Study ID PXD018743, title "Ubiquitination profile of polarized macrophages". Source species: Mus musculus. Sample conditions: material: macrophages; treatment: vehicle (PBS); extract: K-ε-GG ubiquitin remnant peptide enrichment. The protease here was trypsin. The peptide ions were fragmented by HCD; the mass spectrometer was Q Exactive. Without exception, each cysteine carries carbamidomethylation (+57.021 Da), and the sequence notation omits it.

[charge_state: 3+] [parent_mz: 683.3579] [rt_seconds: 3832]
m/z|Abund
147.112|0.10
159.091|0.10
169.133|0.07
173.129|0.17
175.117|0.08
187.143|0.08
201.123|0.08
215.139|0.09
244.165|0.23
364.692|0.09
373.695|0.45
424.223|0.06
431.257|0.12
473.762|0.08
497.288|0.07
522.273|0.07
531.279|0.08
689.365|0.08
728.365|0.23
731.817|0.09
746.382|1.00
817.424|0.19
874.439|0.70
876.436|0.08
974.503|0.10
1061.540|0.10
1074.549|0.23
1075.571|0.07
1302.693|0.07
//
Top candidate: DKYIHAFVSLGAPW[+31.9898]GGVAK [low]
Identified fragments: 147.112 -> y1, 431.257 -> y5, 746.382 -> y7, 373.695 -> y7^2, 817.424 -> y8, 874.439 -> y9, 1074.549 -> y11, 728.365 -> b6, 364.692 -> b6^2, 974.503 -> b8, 1061.540 -> b9, 531.279 -> b9^2, 1302.693 -> b12, 201.123 -> y2-NH3, 522.273 -> b9-H2O^2, 159.091 -> imm(W)